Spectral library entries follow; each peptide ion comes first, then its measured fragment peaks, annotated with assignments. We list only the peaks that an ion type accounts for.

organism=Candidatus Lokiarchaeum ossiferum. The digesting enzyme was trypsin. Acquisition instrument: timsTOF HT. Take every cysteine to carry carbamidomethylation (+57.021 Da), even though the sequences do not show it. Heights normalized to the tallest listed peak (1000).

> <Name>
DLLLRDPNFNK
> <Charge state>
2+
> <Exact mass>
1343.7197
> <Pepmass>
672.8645
(726.416) 1000 b6
(619.318) 816 y5
(664.355) 522 precursor-17^2
(937.519) 218 b8
(615.347) 157 y10^2
(1004.529) 133 y8+i
(599.815) 123 b10^2
(1003.529) 123 y8
(408.225) 94 y3
(909.512) 93 a8
(505.235) 93 y4-17
(1198.641) 93 b10
(890.448) 79 y7
(591.291) 76 b10-17^2
(1084.574) 68 b9
(717.314) 67 y6-17
Assignment confidence: 99%